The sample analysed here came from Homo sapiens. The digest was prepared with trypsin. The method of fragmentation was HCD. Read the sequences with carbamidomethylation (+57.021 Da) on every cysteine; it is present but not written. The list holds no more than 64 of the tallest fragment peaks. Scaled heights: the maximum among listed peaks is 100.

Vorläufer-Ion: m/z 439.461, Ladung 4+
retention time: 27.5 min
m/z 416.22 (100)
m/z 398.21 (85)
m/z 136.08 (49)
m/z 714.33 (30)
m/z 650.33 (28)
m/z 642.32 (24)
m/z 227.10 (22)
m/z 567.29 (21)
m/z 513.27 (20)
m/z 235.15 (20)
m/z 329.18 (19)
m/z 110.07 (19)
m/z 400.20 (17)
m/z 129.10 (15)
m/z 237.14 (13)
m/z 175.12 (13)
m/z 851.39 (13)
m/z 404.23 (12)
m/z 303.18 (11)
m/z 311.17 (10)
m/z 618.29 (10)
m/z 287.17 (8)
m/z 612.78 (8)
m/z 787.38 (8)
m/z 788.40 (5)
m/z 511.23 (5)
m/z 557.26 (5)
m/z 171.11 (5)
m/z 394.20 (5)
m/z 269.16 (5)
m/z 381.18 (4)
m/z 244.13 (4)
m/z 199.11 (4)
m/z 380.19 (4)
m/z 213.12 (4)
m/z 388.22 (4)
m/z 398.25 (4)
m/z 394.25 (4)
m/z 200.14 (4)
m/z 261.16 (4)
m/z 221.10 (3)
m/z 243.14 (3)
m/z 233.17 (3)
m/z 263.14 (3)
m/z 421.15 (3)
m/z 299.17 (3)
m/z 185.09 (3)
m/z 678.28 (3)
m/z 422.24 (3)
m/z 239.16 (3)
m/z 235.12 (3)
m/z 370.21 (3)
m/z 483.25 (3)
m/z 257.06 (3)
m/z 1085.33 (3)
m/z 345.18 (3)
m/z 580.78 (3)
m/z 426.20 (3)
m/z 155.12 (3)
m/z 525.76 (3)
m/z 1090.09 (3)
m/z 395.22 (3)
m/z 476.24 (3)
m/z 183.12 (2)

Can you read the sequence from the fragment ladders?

The precursor is at m/z 439.461, its charge is 4+, and its neutral mass is 1753.815 Da.

From the C-terminus, the y series, with water plus one proton (19.018) as its origin:
y1 175.12: +156.10 = R
y2 303.18: +128.06 = Q
y3 404.23: +101.05 = T
y4 567.29: +163.06 = Y
y5 714.33: +147.04 = M(+15.99)
y6 851.39: +137.06 = H
Intact peptide (MH+) less the final y ion: 903.43 = an unread stretch

b ladder from the N-terminus, baseline proton = 1.007:
b2 200.14: +199.13 = a gap that may be A + K (this step gives no order)
b3 329.18: +129.04 = E
b4 416.22: +87.04 = S
b5 513.27: +97.05 = P
b6 642.32: +129.05 = E

The complement of y 851.39 lies 262.12 from b 642.32: a gap that may be V + Y (this step gives no order)

These singly charged ions give only part of the sequence: [gap 199.13]ESPE[gap 262.12]HM(ox)YTQR.

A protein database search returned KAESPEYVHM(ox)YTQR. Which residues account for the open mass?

KA weighs 199.132, for the gap of 199.13.
YV weighs 262.132, for the gap of 262.12.
Calculated mass 1753.809 Da; observed 1753.815 Da.

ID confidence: 99%
Matched peaks: 416.22 is b4, 398.21 is b4-H2O, 136.08 is imm(Y), 714.33 is y5, 650.33 is y5-CH4SO, 642.32 is b6, 227.10 is int. PE, 567.29 is y4, 513.27 is b5, 235.15 is int. YV-CO, 329.18 is b3, 110.07 is imm(H), 400.20 is int. YVH, 237.14 is int. VH, 175.12 is y1, 851.39 is y6, 404.23 is y3, 303.18 is y2, 311.17 is b3-H2O, 612.78 is y9-H2O 2+, 557.26 is y8 2+, 394.20 is y6-CH4SO 2+, 199.11 is int. PE-CO, 200.14 is b2, 263.14 is int. YV, 185.09 is int. SP, 426.20 is y6 2+, 183.12 is b2-NH3